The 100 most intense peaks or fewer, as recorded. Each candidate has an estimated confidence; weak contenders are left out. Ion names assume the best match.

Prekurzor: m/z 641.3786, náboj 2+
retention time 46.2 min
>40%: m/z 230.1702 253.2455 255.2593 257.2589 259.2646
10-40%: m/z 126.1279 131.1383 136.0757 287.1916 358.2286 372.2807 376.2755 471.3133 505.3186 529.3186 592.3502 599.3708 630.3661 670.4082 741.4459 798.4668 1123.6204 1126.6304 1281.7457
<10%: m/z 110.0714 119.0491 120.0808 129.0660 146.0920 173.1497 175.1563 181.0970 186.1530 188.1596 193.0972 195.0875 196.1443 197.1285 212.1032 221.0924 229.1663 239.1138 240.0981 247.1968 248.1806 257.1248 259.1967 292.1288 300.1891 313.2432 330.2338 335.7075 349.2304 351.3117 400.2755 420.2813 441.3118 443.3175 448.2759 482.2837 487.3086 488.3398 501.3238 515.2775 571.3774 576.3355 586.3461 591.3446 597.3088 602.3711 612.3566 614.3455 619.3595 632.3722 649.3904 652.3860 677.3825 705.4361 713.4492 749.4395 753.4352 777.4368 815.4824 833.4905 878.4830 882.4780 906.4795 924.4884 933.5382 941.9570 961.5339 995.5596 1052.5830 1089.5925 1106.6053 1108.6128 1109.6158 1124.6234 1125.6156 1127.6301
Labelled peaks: 120.0808: imm. F; 126.1279: tag reporter; 131.1383: tag reporter; 230.1702: tag ion; 259.1967: a1; 287.1916: b1; 372.2807: a2; 376.2755: y1; 400.2755: b2; 487.3086: y2-18; 501.3238: a3; 505.3186: y2; 529.3186: b3; 602.3711: a4; 612.3566: b4-18; 630.3661: b4; 632.3722: parent-18^2; 652.3860: y3; 749.4395: a5; 753.4352: y4; 777.4368: b5; 878.4830: a6; 882.4780: y5; 906.4795: b6; 995.5596: y6; 1281.7457: parent
Candidate peptides:
1. [+229.1629]-GIETFEK[+229.1629] (confidence 99%)
Modified residues: a TMT 6/10/11-plex tag on the N-terminus and a TMT 6/10/11-plex tag on K7
Calculated monoisotopic mass: 1280.7382 Da
Mass error: +3.5 ppm
Share of listed intensity explained: 33%
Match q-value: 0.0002
Taxon: Pisum sativum

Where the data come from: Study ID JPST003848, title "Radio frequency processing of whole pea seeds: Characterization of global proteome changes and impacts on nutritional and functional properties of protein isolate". The sample material stems from Lathyrus oleraceus subsp. oleraceus. Enzyme: trypsin. Instrument: Q Exactive.